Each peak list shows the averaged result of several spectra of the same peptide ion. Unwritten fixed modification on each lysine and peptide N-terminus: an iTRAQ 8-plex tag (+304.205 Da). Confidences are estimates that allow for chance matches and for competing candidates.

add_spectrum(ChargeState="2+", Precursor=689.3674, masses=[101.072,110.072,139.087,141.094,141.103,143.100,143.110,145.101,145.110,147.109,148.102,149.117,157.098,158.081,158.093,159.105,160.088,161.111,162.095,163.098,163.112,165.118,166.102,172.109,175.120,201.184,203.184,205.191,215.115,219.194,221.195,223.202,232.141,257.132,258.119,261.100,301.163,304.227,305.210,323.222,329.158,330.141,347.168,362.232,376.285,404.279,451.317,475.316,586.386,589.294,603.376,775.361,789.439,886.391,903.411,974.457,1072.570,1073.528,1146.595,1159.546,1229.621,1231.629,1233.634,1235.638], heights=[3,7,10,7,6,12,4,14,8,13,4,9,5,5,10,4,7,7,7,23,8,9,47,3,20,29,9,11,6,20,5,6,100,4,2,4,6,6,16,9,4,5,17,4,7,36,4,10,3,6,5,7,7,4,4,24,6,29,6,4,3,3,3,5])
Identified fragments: 175.120 -> y1, 232.141 -> y2, 347.168 -> y3, 589.294 -> y5, 775.361 -> y7, 903.411 -> y8, 974.457 -> y9, 404.279 -> b1, 475.316 -> b2, 603.376 -> b3, 789.439 -> b5, 1146.595 -> b8, 158.093 -> y1-NH3, 215.115 -> y2-NH3, 329.158 -> y3-H2O, 330.141 -> y3-NH3, 886.391 -> y8-NH3, 376.285 -> a1, 101.072 -> imm. Q, 305.210 -> intact tag
Rank 1: VAQGELEN[+0.9840]GR
Conf.: almost certain
PTMs: deamidation on N8; Chemical formula: C50[13C]7H96N17[15N]O21; Calculated mass: 1376.7203 Da; Source protein: Aminopeptidase N (pepN, P04825); Position in protein: 162-171

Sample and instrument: Species of origin: Escherichia coli. Fragmentation = HCD.